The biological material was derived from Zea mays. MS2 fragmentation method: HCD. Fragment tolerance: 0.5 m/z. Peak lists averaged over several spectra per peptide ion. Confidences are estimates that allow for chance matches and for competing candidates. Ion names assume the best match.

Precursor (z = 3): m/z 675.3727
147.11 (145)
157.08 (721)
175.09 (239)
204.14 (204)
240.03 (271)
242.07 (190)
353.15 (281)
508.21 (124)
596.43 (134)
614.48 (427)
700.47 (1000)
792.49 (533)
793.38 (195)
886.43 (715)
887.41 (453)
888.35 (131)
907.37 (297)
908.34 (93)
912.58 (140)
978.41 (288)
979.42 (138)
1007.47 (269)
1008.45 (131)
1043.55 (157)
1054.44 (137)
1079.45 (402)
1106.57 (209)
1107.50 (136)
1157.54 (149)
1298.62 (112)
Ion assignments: 175.09 = y1 | 886.43 = y7 | 614.48 = y11^2 | 1298.62 = y12 | 792.49 = y15^2 | 596.43 = y5-17 | 157.08 = a2 or y1-18 | 700.47 = y6 or y13^2 | 887.41 = y7+i
ID: AIQQLATAANGVWSKPNVR (90%)
Monoisotopic mass: 2023.0963 Da
Cleavages seen: 5 of 18
Order taken from the database: A1-Q4, L5-T7, A9-V12, W13-V18